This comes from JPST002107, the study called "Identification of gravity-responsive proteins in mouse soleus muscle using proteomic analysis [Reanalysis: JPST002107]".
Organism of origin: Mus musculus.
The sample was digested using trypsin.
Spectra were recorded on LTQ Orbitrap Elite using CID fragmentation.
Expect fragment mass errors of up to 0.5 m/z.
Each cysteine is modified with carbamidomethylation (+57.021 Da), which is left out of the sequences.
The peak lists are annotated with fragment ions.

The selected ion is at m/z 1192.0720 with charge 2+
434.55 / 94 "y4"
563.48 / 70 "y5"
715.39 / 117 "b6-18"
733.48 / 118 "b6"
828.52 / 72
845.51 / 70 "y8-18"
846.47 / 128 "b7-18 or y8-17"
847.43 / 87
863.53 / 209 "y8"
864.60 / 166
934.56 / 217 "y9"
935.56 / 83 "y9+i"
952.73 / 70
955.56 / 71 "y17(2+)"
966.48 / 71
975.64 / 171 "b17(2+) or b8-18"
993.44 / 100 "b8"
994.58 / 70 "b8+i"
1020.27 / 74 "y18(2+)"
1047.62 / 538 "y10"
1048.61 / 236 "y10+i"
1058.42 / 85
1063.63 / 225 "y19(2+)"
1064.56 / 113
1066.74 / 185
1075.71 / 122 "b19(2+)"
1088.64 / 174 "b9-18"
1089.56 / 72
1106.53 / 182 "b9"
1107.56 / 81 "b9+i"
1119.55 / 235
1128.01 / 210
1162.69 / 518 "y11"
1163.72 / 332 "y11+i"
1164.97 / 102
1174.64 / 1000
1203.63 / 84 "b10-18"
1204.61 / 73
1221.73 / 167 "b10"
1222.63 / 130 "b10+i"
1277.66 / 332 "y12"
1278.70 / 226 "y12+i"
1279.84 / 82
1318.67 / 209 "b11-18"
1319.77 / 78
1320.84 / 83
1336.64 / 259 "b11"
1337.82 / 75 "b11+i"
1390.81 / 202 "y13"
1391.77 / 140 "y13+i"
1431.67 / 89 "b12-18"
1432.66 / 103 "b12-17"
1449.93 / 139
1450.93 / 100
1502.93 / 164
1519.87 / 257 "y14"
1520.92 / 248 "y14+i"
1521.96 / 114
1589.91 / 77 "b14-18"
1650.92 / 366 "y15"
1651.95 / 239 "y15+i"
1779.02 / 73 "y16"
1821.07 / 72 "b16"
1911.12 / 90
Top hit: EKSEMKMEIDDLASNVETVSK 0.99
Monoisotopic mass: 2382.1294 Da | Bond coverage: 15 of 20 | Protein's organism: Mus musculus | Order not shown by the fragments: E1-K2, S14-V16, T18-V19, S20-K21